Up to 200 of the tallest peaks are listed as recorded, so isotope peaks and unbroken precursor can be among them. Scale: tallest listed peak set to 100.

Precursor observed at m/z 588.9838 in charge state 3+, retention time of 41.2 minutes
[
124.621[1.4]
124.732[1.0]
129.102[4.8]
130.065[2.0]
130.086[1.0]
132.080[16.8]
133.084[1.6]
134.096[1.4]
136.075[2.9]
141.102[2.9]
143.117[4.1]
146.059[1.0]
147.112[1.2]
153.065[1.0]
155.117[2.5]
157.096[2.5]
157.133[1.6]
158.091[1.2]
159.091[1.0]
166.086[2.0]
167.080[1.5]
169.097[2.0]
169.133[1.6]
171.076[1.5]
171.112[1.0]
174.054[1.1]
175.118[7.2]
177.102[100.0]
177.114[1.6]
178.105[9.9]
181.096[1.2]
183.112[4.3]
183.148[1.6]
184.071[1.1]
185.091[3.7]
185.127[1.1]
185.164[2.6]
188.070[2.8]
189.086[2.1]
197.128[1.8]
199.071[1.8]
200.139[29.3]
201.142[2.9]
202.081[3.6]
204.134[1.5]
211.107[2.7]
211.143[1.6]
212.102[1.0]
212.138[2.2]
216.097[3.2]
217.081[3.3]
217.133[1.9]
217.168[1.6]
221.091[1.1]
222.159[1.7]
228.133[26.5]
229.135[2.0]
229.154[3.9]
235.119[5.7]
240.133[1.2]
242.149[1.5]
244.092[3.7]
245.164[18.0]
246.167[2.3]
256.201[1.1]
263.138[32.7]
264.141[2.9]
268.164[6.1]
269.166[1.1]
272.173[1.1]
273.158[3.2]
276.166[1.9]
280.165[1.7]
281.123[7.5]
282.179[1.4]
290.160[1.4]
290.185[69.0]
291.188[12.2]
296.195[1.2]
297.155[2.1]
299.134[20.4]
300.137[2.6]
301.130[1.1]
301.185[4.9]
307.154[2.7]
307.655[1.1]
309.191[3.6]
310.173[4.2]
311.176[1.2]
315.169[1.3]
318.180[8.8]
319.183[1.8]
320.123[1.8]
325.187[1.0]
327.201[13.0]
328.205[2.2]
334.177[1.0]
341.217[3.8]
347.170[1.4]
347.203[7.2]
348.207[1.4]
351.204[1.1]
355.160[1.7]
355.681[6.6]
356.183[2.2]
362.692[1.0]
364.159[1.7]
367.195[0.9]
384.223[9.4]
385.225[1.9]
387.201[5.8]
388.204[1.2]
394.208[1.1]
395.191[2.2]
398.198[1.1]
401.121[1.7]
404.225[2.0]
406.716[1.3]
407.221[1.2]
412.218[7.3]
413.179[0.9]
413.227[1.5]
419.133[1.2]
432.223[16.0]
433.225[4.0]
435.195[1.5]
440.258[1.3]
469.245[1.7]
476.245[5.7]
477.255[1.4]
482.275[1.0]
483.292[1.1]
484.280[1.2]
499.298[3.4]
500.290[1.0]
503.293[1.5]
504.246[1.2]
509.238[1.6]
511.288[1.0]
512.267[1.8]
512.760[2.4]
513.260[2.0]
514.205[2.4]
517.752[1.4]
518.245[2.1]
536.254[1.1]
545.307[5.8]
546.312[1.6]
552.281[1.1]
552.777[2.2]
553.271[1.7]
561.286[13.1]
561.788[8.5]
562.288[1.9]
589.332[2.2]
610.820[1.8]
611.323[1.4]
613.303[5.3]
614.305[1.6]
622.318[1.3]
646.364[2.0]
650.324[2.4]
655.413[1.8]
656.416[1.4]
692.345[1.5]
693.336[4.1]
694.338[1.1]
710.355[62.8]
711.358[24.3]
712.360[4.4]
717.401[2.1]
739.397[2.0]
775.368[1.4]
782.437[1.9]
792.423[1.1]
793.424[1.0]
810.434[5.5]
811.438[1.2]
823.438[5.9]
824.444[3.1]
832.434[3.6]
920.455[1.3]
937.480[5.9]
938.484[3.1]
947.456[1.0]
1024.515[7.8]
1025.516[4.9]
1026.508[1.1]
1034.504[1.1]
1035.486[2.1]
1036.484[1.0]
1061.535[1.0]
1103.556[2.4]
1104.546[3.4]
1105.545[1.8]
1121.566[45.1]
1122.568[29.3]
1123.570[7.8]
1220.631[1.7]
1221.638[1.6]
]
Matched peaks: y1+ +R at 175.118, y2+ +T at 276.166, y3+ +A at 347.203, y4+ +E at 476.245, y5+ +H at 613.303, y5++ at 307.154, y6+ +P at 710.355, y6++ at 355.681, y7+ +L at 823.438, y8+ +N at 937.480, y8++ at 469.245, y9+ +S at 1024.515, y9++ at 512.760, y10+ +P at 1121.566, y10++ at 561.286, y11+ +V at 1220.631, y11++ at 610.820, b2+ +[Carbamidomethyl]-FI at 318.180, b3+ +N at 432.223, b4+ +L at 545.307, y1-NH3+ at 158.091, y6-H2O+ at 692.345, y6-NH3++ at 347.170, y8-NH3+ at 920.455, y9-NH3++ at 504.246, y10-H2O+ at 1103.556, y10-NH3+ at 1104.546, y10-H2O++ at 552.281, y10-NH3++ at 552.777, a1+ at 177.102, a2+ at 290.185, a3+ at 404.225, int PS-CO at 157.096, int PS-H2O at 167.080, int VP-CO at 169.133, int LP-CO at 183.148, int SN-H2O at 184.071, int PS at 185.091, int VP at 197.128, int IN-CO at 200.139, int SN at 202.081, int LP at 211.143, int IN at 228.133, int PH at 235.119, int PSN-H2O at 281.123, int PSN at 299.134, int NLP at 325.187, int NLV at 327.201, int INL at 341.217, int PHE at 364.159, int PSNL at 412.218, int PHEA at 435.195, a1+ 13C at 178.105, int IN-CO 13C at 201.142, int IN 13C at 229.135, a2+ 13C at 291.188, int PSN 13C at 300.137, y5++ 13C at 307.655, b2+ 13C at 319.183, int NLV 13C at 328.205, y3+ 13C at 348.207, y6++ 13C at 356.183, b3+ 13C at 433.225, y9++ 13C at 513.260, b4+ 13C at 546.312, y10++ 13C at 561.788, y10++ 13C2 at 562.288, y11++ 13C at 611.323, y5+ 13C at 614.305, y6+ 13C at 711.358, y6+ 13C2 at 712.360, y7+ 13C at 824.444, y8+ 13C at 938.484, y9+ 13C at 1025.516, y10-NH3+ 13C at 1105.545, y10+ 13C at 1122.568, y10+ 13C2 at 1123.570, y11+ 13C at 1221.638
Rank 1: [Carbamidomethyl]-FINLVPSNLPHEATR (moderate, 70%)

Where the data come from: Digestion: trypsin. Fragmentation type: HCD.